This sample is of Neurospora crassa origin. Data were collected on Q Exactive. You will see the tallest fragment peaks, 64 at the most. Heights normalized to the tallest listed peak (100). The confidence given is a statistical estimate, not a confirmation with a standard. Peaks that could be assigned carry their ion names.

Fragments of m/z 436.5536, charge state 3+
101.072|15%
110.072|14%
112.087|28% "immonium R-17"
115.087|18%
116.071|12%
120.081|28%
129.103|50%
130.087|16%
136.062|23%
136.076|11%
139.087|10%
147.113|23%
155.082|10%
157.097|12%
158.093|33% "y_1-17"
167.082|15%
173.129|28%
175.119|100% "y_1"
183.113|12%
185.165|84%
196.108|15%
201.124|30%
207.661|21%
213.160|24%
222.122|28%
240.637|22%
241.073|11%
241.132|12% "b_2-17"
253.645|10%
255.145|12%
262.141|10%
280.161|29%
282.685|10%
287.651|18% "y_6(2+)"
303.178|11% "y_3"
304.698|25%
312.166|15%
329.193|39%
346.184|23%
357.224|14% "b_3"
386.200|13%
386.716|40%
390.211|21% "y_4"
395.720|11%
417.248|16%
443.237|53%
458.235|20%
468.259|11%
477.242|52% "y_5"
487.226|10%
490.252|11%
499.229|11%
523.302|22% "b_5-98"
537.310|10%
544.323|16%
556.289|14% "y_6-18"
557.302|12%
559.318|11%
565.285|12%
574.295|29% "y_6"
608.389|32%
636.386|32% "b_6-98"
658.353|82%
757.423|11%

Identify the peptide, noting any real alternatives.
- TRVPS(ph)LPSSAGR	98%

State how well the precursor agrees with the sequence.
We calculate m/z 436.5538, so the error is -0.4 ppm.

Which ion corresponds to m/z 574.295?
The ion at m/z 574.295 is y_6, corresponding to the last 6 residues (PSSAGR), charge 1+.

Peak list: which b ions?
b3.